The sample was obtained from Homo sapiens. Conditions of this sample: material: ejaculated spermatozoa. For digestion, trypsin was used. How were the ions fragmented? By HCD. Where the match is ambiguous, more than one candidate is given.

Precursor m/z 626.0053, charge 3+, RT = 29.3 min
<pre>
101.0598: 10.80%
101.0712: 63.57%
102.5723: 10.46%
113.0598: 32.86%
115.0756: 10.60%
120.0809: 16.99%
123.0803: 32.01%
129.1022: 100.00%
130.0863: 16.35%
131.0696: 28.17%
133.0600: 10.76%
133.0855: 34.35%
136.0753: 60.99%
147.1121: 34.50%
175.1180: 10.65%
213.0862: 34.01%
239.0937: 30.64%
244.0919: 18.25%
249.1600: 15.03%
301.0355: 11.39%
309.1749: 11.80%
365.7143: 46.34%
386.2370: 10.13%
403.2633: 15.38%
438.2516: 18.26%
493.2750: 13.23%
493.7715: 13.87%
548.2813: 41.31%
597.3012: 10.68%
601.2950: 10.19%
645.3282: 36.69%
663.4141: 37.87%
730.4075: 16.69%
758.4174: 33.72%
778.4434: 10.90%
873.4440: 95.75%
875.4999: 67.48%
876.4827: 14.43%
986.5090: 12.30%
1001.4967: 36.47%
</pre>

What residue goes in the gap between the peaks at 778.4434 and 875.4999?
The match is proline (P): gap 97.0565, residue mass 97.0528.

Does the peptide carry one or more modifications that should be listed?
No modification to report.

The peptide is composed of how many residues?
15 residues long.

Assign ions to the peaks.
y1 = 147.1121, y3 = 403.2633, y5 = 663.4141, y6 = 778.4434, y7 = 875.4999, y7++ = 438.2516, b4 = 548.2813, b5 = 645.3282, b6 = 758.4174, b7 = 873.4440, b8 = 1001.4967, y1-H2O = 129.1022, y1-NH3 = 130.0863, y3-NH3 = 386.2370, y8-H2O++ = 493.2750, y8-NH3++ = 493.7715, a2 = 249.1600, int. DP = 213.0862, int. DQ = 244.0919, int. PDFLQ = 601.2950, Q immonium = 101.0712, F immonium = 120.0809, Y immonium = 136.0753

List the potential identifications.
YLRDPLDQPDFLQKK
Certainty: 99%